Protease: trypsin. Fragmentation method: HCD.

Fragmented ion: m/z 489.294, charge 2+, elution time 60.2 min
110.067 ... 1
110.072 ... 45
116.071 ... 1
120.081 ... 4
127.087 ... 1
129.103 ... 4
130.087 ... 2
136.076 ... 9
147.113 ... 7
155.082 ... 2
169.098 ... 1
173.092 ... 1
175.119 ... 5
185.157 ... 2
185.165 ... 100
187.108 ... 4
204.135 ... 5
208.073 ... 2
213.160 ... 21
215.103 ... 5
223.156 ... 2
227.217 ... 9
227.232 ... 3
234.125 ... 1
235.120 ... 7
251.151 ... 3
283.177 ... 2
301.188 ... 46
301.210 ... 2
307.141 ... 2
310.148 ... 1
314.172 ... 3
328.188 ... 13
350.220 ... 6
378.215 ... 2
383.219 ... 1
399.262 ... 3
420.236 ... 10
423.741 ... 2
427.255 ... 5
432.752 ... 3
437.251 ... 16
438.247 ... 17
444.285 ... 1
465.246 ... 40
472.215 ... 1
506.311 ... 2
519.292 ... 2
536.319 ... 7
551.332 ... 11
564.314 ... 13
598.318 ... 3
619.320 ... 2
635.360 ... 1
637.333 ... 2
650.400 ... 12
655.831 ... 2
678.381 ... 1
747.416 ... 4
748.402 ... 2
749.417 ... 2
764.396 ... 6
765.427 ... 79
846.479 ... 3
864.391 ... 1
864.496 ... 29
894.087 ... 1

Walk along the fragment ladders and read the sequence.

The precursor ion at m/z 489.294 carries charge 2+, so its neutral mass is 976.573 Da.

The y ladder begins at 19.018 (water plus a proton) and is read from the C-terminus:
y1 147.113: +128.095 = K
y2 204.135: +57.022 = G
y3 301.188: +97.053 = P
y4 438.247: +137.059 = H
y5 551.332: +113.085 = L/I
y6 650.400: +99.068 = V
y7 765.427: +115.027 = D
y8 864.496: +99.069 = V
Last y ion to MH+: 113.08 = L/I

b-ion series, N-terminus onward, starting at 1.007 (a proton):
b2 213.160: +212.153 = maybe L/I + V; order not shown
b3 328.188: +115.028 = D
b4 427.255: +99.067 = V

So the match is IVDVLHPGK, and its mass works out to 976.571 Da. The ladders do not distinguish L from I.

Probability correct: 99%
Annotation: a2 (185.17) | y7 (765.43) | y3 (301.19) | immonium H (110.07) | int DVLH (465.25) | y8 (864.50) | b2 (213.16) | y4 (438.25) | b3 (328.19) | y6 (650.40) | y5 (551.33) | y4-H2O (420.24) | y1 (147.11) | int HP (235.12) | int VLH (350.22) | int VD (215.10) | y2 (204.14) | b4 (427.26) | y2-NH3 (187.11) | y7-H2O (747.42) | y1-H2O (129.10) | int VDV (314.17) | int LH (251.15) | a4 (399.26) | y8-H2O (846.48) | y8 2+ (432.75) | int LH-CO (223.16) | y7-NH3 (748.40) | y1-NH3 (130.09) | y3-H2O (283.18) | int PG (155.08) | int PG-CO (127.09) | y7 2+ (383.22)